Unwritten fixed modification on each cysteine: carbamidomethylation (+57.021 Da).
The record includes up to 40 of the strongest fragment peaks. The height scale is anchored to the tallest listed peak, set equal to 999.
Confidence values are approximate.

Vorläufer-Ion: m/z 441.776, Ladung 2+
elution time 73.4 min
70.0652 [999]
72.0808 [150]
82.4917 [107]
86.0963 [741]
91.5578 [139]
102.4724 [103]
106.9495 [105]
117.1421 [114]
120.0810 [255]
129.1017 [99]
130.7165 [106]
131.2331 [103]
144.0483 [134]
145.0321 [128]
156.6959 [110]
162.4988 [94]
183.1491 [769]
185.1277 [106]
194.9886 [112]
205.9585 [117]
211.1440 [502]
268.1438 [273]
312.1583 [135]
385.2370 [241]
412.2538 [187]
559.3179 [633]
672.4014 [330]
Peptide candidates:
1) LPLFGLGR(+10.01) [high]
Elemental formula: C36[13C]6H69N7[15N]4O9; Calculated mass: 881.5362 Da; From protein: Small ribosomal subunit protein mS34 (MRPS34, P82930); Organism: Homo sapiens; Neutral mass: 881.537 Da
Interpreted peaks: 185.1277: y1; 412.2538: y4; 559.3179: y5; 672.4014: y6; 385.2370: y7(2+); 211.1440: b2; 183.1491: a2; 70.0652: Imm-P; 86.0963: Imm-L/I; 120.0810: Imm-F

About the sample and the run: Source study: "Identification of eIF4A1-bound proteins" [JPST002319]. The sample originates from Homo sapiens. The digest was prepared with trypsin. Note that the instrument was Q Exactive.